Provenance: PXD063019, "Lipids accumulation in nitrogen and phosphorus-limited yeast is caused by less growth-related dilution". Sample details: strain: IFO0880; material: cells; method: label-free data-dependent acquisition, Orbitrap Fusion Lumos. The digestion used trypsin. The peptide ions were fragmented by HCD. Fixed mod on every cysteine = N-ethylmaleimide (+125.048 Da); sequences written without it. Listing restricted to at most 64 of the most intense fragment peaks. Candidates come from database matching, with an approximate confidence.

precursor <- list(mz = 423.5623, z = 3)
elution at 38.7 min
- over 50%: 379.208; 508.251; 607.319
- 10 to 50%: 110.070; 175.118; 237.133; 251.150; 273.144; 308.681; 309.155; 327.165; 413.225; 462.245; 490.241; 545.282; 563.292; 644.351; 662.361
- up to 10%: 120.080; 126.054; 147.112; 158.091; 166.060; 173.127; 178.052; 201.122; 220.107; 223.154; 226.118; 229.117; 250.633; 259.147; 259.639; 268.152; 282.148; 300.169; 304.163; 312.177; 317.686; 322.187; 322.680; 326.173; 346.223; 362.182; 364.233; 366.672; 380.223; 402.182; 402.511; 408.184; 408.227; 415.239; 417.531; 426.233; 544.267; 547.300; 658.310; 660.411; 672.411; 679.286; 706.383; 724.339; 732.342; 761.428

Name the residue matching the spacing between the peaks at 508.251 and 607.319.
The gap equals 99.068 and corresponds to valine (V), which has a residue mass of 99.068.

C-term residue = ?
Residue: arginine (R).

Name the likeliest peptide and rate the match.
VHPQTVVEGFR
Estimated confidence: 99%

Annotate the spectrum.
ion	m/z
H immonium	110.070
F immonium	120.080
y1-NH3+	158.091
internal TV-CO	173.127
y1+	175.118
internal TV	201.122
internal PQ	226.118
internal VE	229.117
b2+	237.133
b5-H2O++	273.144
b5++	282.148
y5++	304.163
internal PQT-H2O	309.155
y2+	322.187
b6-H2O++	322.680
internal PQT	327.165
y3-NH3+	362.182
y3+	379.208
internal PQTV	426.233
b4+	462.245
y4-H2O+	490.241
y4+	508.251
b5-H2O+	545.282
b5+	563.292
y5+	607.319
b6-H2O+	644.351
b6+	662.361
y6+	706.383
b7+	761.428